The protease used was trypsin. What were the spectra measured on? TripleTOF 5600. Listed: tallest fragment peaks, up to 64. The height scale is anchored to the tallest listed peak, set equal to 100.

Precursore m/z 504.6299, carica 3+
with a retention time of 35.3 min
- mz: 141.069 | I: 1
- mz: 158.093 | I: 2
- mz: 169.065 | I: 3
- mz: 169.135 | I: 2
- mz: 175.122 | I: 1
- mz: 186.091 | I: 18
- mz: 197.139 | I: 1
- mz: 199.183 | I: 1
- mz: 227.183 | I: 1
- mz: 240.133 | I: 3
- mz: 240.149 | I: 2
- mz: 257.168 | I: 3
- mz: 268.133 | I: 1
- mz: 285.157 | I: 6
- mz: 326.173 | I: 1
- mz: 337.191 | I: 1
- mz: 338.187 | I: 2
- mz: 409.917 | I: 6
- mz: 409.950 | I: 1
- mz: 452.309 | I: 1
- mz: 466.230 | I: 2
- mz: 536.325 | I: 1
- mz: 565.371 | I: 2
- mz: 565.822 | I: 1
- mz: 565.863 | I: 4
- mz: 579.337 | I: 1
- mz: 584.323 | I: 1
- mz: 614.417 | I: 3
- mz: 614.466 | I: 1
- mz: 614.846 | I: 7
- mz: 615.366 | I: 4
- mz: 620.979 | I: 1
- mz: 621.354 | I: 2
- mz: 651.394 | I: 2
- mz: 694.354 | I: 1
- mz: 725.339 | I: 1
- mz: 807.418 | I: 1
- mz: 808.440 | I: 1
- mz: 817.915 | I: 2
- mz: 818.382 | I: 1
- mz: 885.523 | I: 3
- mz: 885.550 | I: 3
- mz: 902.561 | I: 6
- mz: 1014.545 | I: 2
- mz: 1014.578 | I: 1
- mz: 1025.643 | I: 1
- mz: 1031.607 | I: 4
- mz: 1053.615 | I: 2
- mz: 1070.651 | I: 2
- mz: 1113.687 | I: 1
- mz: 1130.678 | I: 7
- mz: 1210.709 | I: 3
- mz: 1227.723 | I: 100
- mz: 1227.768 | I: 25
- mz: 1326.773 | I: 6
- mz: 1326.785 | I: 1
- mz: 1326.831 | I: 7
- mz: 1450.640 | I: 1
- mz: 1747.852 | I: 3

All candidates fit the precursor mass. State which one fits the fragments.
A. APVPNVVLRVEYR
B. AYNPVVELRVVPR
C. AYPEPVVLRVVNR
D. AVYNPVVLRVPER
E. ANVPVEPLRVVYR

E: ANVPVEPLRVVYR.

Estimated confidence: firm, 99%
Assigned peaks: 175.122 -> y1, 338.187 -> y2, 536.325 -> y4, 902.561 -> y7, 1031.607 -> y8, 1130.678 -> y9, 565.822 -> y9²⁺, 1227.723 -> y10, 409.917 -> y10³⁺, 1326.785 -> y11, 186.091 -> b2, 285.157 -> b3, 885.523 -> y7-NH3, 1014.578 -> y8-NH3, 1113.687 -> y9-NH3, 1210.709 -> y10-NH3, 169.065 -> b2-NH3, 268.133 -> b3-NH3, 579.337 -> b11-NH3²⁺, 158.093 -> a2, 257.168 -> a3, 326.173 -> internal-PVE